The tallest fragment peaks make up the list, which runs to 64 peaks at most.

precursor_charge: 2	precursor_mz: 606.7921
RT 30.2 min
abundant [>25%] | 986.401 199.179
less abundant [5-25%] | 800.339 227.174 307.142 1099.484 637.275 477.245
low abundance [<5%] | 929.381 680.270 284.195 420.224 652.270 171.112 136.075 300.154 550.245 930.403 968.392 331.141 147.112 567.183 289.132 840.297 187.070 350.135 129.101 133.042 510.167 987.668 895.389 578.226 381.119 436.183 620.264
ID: IIGEYC(cam)GLC(cam)K (almost certain)
Formula: C52H85N13O16S2
Monoisotopic mass: 1211.5679 Da
Precursor mass error: +1.5 ppm
Explained intensity: 94%
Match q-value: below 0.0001
Taxon: Caenorhabditis elegans
Measured neutral mass: 1211.570 Da
Assigned peaks: y8 986.401; a2 199.179; y6 800.339; b2 227.174; y2 307.142; y9 1099.484; y5 637.275; y4 477.245; y7 929.381; b3 284.195; y3 420.224; internal IG 171.112; imm Y 136.075; internal IGE 300.154; y9(2+) 550.245; y8-H2O 968.392; internal C(cam)GL 331.141; y1 147.112; y2-H2O 289.132; internal GE 187.070; internal GEY 350.135; y1-H2O 129.101; imm C(cam) 133.042; internal YC(cam)G 381.119

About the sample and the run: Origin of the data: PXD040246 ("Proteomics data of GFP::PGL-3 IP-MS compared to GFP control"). The origin of the sample is Caenorhabditis elegans. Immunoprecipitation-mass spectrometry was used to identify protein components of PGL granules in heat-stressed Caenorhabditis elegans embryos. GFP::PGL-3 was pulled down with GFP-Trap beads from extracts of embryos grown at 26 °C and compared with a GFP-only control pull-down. Sample conditions: material: embryos; treatment: heat stress (26 °C); extract: GFP-Trap immunoprecipitation. Digestion protease: trypsin. Instrument used: Orbitrap Exploris 480. Fragmentation used: HCD.